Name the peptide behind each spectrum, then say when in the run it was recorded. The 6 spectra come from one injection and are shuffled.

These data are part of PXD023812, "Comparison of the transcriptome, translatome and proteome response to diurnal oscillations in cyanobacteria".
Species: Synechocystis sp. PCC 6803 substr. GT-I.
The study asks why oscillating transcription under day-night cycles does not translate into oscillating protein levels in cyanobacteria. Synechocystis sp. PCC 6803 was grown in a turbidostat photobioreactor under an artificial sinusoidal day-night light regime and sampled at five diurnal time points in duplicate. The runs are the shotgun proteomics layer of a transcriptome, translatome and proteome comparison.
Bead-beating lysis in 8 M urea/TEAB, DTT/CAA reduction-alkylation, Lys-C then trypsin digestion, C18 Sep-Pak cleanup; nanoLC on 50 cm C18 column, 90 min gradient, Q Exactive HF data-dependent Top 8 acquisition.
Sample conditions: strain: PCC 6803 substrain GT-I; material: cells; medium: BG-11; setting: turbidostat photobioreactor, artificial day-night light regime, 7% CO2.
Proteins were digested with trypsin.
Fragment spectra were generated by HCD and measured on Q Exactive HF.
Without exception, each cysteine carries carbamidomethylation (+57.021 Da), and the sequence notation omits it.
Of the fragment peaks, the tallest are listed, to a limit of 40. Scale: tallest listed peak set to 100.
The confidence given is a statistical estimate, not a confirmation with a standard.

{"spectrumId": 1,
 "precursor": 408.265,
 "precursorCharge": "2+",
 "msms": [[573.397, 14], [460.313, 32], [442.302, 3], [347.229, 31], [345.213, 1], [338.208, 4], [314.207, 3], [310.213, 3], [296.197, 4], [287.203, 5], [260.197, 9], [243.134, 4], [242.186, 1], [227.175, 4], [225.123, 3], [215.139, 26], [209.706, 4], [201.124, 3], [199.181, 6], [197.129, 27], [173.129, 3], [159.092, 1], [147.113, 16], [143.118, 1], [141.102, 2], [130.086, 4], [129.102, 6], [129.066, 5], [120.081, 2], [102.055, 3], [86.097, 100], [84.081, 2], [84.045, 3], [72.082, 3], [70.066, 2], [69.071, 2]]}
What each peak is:
m/z 84.045: E-H2O immonium
m/z 84.081: K-NH3 immonium
m/z 86.097: L/I immonium
m/z 102.055: a1
m/z 129.102: y1-H2O
m/z 130.086: y1-NH3
m/z 147.113: y1
m/z 173.129: int. LS-CO
m/z 199.181: int. II-CO
m/z 201.124: int. LS
m/z 215.139: a2
m/z 225.123: b2-H2O
m/z 227.175: int. II
m/z 242.186: y2-H2O
m/z 243.134: b2
m/z 260.197: y2
m/z 287.203: y5++
m/z 296.197: int. ILS-H2O
m/z 314.207: int. ILS
m/z 338.208: b3-H2O
m/z 347.229: y3
m/z 442.302: y4-H2O
m/z 460.313: y4
m/z 573.397: y5
Best hit: EIILSLK (prob. 0.99)
Retention time: 42.4 min

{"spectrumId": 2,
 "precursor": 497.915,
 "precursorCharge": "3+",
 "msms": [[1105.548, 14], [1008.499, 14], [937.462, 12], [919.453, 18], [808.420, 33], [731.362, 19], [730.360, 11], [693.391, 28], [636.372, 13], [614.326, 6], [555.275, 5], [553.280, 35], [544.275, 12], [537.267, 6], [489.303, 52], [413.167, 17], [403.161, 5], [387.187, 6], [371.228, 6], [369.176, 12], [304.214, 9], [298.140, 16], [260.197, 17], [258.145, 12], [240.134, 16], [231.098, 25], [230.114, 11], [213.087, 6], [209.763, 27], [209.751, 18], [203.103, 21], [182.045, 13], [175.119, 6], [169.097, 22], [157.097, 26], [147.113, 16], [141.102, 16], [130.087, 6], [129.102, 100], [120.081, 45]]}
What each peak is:
m/z 120.081: F immonium
m/z 129.102: a2
m/z 130.087: y1-NH3
m/z 141.102: int. PA-CO
m/z 147.113: y1
m/z 157.097: b2
m/z 169.097: int. PA
m/z 203.103: int. TE-CO
m/z 213.087: int. TE-H2O
m/z 230.114: int. TQ
m/z 231.098: int. TE
m/z 240.134: b3-H2O
m/z 258.145: b3
m/z 260.197: y2
m/z 298.140: int. EPA
m/z 369.176: b4-H2O
m/z 371.228: y3-NH3
m/z 387.187: b4
m/z 413.167: int. PAED
m/z 489.303: y4
m/z 537.267: b6-H2O
m/z 544.275: y10-H2O++
m/z 553.280: y10++
m/z 555.275: b6
m/z 636.372: y5
m/z 693.391: y6
m/z 808.420: y7
m/z 919.453: y8-H2O
m/z 937.462: y8
m/z 1008.499: y9
m/z 1105.548: y10
Best hit: GVTEPAEDGFTQIK (prob. 0.99)
Retention time: 36.0 min

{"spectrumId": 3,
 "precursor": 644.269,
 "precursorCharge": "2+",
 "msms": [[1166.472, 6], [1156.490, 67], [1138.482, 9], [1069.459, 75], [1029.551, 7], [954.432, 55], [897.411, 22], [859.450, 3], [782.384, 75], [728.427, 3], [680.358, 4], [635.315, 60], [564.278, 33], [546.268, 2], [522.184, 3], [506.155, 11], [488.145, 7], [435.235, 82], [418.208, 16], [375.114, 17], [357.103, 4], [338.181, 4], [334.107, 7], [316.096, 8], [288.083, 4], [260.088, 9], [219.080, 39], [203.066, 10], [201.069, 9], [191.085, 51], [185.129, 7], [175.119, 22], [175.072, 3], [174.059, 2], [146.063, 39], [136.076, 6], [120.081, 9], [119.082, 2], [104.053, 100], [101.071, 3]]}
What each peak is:
m/z 104.053: M immonium
m/z 120.081: F immonium
m/z 136.076: Y immonium
m/z 175.072: int. SD-CO
m/z 175.119: y1
m/z 191.085: a2
m/z 201.069: b2-H2O
m/z 203.066: int. SD
m/z 219.080: b2
m/z 260.088: int. SDG
m/z 288.083: int. DGD
m/z 316.096: b3-H2O
m/z 334.107: b3
m/z 338.181: y2
m/z 375.114: int. SDGD
m/z 418.208: y3-NH3
m/z 435.235: y3
m/z 488.145: b5-H2O
m/z 506.155: b5
m/z 546.268: y4-H2O
m/z 564.278: y4
m/z 635.315: y5
m/z 782.384: y6
m/z 897.411: y7
m/z 954.432: y8
m/z 1069.459: y9
m/z 1138.482: y10-H2O
m/z 1156.490: y10
Best hit: MSDGDFAEPYR (prob. 0.99)
Retention time: 33.6 min

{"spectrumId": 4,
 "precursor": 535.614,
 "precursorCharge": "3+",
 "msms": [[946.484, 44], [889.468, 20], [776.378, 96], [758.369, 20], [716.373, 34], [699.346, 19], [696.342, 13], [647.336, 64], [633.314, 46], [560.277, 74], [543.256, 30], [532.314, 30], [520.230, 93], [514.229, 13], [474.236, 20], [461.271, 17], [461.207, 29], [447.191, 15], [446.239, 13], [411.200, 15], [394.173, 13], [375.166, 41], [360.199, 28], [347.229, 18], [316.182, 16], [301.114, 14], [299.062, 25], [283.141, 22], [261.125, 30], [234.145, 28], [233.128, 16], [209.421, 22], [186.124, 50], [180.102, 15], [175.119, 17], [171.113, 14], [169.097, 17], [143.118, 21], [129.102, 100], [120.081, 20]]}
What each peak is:
m/z 129.102: y1-H2O
m/z 143.118: int. GL-CO
m/z 169.097: b2-NH3
m/z 171.113: int. GL
m/z 186.124: b2
m/z 233.128: int. PY-CO
m/z 234.145: y2
m/z 261.125: int. PY
m/z 301.114: int. DAN
m/z 347.229: y3
m/z 375.166: int. PYN
m/z 446.239: b4
m/z 461.271: y4
m/z 474.236: int. PYNV
m/z 532.314: y5
m/z 543.256: b5-NH3
m/z 560.277: b5
m/z 647.336: y6
m/z 699.346: b7-NH3
m/z 716.373: b7
m/z 758.369: y7-H2O
m/z 776.378: y7
m/z 889.468: y8
m/z 946.484: y9
Best hit: GKPYNVGLEDANLSK (prob. 0.99)
Retention time: 30.0 min

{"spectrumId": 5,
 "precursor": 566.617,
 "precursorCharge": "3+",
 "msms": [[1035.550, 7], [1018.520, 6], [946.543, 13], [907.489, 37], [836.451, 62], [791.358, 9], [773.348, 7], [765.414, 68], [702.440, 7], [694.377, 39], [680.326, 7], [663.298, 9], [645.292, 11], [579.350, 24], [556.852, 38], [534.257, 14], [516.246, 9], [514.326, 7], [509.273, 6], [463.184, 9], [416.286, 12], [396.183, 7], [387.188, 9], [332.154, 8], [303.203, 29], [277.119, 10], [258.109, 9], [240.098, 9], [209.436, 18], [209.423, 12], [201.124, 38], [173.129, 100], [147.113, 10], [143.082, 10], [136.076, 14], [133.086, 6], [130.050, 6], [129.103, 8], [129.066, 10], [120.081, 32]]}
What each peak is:
m/z 120.081: F immonium
m/z 129.103: y1-H2O
m/z 136.076: Y immonium
m/z 143.082: int. AA
m/z 147.113: y1
m/z 173.129: a2
m/z 201.124: b2
m/z 240.098: int. EQ-H2O
m/z 258.109: int. EQ
m/z 277.119: int. FE
m/z 303.203: y3
m/z 387.188: b4
m/z 416.286: y4
m/z 463.184: int. ADFE
m/z 509.273: y10-H2O++
m/z 516.246: b5-H2O
m/z 534.257: b5
m/z 579.350: y5
m/z 645.292: b6-H2O
m/z 663.298: b6
m/z 694.377: y6
m/z 765.414: y7
m/z 773.348: b7-H2O
m/z 791.358: b7
m/z 836.451: y8
m/z 907.489: y9
m/z 1018.520: y10-NH3
m/z 1035.550: y10
Best hit: TVADFEQAAADYLGVK (prob. 0.99)
Retention time: 59.6 min

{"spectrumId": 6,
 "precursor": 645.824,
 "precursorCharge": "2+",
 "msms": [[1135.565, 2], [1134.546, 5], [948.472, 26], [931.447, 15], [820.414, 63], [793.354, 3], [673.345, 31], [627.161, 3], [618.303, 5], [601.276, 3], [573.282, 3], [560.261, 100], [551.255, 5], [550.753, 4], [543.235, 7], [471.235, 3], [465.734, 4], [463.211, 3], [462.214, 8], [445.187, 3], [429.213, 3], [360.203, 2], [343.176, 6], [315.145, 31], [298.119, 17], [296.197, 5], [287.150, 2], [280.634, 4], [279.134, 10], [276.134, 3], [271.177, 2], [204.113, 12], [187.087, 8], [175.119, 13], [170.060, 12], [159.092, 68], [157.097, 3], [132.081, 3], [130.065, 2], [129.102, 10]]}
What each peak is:
m/z 129.102: a2
m/z 157.097: b2
m/z 159.092: W immonium
m/z 175.119: y1
m/z 276.134: int. QF
m/z 287.150: int. WQ-CO
m/z 315.145: int. WQ
m/z 343.176: b3
m/z 462.214: int. WQF
m/z 463.211: y3
m/z 471.235: b4
m/z 543.235: y4-NH3
m/z 560.261: y4
m/z 601.276: b5-NH3
m/z 618.303: b5
m/z 673.345: y5
m/z 820.414: y6
m/z 931.447: y7-NH3
m/z 948.472: y7
m/z 1134.546: y8
Best hit: GVWQFIPQCR (prob. 0.99)
Retention time: 49.5 min